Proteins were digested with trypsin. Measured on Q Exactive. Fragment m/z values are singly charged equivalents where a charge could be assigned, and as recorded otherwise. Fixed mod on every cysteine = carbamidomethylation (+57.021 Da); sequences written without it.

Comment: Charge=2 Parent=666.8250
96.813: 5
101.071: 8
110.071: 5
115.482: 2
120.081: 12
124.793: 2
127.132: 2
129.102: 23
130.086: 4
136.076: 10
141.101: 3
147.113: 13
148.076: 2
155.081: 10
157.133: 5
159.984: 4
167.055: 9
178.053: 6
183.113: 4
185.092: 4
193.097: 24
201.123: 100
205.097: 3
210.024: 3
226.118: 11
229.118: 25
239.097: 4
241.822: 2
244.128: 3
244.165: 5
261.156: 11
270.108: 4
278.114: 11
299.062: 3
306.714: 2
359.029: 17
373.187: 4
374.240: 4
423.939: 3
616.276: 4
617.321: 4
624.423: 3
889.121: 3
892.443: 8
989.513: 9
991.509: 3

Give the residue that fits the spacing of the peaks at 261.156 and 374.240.
The peaks are 113.084 apart, matching leucine or isoleucine (L/I) with residue mass 113.084.

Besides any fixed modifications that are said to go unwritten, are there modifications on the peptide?
None to report.

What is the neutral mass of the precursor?
It is 1331.635 Da, since (m/z − 1.00728) × 2 gives that value.

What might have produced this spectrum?
* DIDPGAFQDLNK (confident)

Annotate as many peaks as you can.
imm Q 101.071 | imm F 120.081 | y1-H2O 129.102 | y1-NH3 130.086 | y1 147.113 | PG internal 155.081 | a2 201.123 | PGA internal 226.118 | b2 229.118 | y2-NH3 244.128 | y2 261.156 | DPG internal 270.108 | PGAF internal 373.187 | y3 374.240 | PGAFQD internal 616.276 | y5 617.321 | y8 892.443 | y9 989.513

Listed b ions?
b2.

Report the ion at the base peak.
Identity of m/z 201.123: a2 - the first 2 residues (DI), charge 1+, minus CO.

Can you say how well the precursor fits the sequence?
A theoretical m/z of 666.8251 puts the error at -0.2 ppm.